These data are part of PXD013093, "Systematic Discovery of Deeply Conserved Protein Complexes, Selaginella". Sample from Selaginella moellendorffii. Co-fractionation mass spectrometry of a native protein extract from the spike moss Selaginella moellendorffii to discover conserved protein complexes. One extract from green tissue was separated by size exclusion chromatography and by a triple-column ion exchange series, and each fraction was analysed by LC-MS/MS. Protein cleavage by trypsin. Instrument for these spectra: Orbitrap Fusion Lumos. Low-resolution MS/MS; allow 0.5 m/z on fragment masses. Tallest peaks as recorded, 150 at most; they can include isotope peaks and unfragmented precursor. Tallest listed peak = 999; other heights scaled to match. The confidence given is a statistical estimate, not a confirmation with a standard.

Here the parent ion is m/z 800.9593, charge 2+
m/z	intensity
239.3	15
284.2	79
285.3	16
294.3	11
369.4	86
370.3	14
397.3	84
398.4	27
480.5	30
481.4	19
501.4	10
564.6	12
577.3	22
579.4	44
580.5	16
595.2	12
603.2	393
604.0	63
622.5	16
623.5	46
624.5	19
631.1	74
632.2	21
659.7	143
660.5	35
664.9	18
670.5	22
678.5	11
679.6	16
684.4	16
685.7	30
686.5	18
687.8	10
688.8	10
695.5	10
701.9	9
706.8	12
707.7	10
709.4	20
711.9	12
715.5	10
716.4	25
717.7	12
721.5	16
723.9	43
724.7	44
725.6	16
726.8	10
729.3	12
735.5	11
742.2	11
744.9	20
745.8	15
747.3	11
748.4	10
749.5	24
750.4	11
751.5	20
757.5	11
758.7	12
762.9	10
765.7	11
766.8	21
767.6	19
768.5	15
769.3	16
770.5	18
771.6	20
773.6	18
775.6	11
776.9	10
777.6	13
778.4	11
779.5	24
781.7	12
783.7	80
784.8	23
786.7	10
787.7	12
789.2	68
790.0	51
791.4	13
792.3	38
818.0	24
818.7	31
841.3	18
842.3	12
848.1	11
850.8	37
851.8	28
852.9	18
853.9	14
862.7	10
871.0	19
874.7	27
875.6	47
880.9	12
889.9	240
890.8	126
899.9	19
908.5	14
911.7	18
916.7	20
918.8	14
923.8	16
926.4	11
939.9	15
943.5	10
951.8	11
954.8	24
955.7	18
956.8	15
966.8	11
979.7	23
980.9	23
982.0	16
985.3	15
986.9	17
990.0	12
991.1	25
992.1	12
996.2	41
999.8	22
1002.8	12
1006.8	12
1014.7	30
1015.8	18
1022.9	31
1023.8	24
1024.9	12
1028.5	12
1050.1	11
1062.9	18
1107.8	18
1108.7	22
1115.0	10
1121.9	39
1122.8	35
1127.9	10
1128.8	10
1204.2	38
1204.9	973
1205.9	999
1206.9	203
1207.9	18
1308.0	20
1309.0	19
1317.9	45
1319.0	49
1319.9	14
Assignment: IGIIPQETAVVWFK (secure)
Modifications: none
Formula: C78H121N17O19
Monoisotopic mass: 1599.9025 Da
Cleavages seen: 7 of 13
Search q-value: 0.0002
Taxon: Selaginella moellendorffii
Measured neutral mass: 1599.904 Da
Annotated peaks: 480.5 y3 +WFK, 579.4 y4 +V, 749.5 y6 +AV, 850.8 y7 +T, 979.7 y8 +E, 1204.9 y10 +PQ, 603.2 y10 2+, 1317.9 y11 +I, 659.7 y11 2+, 284.2 b3 +IGI, 397.3 b4 +I, 1022.9 b10, 1121.9 b11 +V, 369.4 a4, 398.4 b4 M+1, 580.5 y4 M+1, 750.4 y6 M+1, 1023.8 b10 M+1, 1122.8 b11 M+1